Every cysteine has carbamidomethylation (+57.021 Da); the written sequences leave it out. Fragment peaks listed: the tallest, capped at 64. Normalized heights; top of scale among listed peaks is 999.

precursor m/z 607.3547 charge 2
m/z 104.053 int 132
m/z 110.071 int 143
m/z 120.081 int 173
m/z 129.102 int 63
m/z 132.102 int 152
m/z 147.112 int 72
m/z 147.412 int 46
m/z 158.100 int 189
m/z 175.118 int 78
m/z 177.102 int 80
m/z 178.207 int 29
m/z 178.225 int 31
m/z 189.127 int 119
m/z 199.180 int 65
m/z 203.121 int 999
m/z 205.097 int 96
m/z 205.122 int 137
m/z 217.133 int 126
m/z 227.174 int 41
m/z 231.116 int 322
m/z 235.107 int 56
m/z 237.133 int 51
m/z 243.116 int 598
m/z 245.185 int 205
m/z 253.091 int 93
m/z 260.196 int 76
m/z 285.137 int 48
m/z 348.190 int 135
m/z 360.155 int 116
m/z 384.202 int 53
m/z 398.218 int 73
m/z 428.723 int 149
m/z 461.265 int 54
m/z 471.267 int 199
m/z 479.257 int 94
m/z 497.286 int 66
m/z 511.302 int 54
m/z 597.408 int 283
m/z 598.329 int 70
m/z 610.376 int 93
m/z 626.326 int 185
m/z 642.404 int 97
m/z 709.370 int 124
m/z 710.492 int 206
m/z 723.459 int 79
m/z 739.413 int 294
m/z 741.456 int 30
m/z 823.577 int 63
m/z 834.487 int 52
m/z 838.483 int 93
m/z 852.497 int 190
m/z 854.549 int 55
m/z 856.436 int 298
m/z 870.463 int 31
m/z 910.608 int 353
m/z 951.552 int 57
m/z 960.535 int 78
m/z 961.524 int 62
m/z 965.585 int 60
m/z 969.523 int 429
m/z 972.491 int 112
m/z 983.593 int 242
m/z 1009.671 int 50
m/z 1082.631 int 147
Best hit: MVELVHFLLL - 0.99
Mods: none
Formula: C59H96N12O13S
Theoretical neutral mass: 1212.6941 Da
Bonds covered: 7 of 9
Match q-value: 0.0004
Residues the ladder does not order: M1-V2, L4-V5
Fragment annotation: immonium M at 104.053, immonium H at 110.071, immonium F at 120.081, y1 at 132.102, a2 at 203.121, y2-H2O at 227.174, b2 at 231.116, int VH at 237.133, y2 at 245.185, int HF at 285.137, b3 at 360.155, int VHF at 384.202, int HFL at 398.218, b7++ at 428.723, int ELVH at 479.257, int LVHF at 497.286, int HFLL at 511.302, y5 at 642.404, b6 at 709.370, y7 at 854.549, b7 at 856.436, y8-H2O at 965.585, b8 at 969.523, y8 at 983.593

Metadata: Note that the data were acquired on Orbitrap Fusion ETD with HCD fragmentation. Sample: chemically synthesised peptides.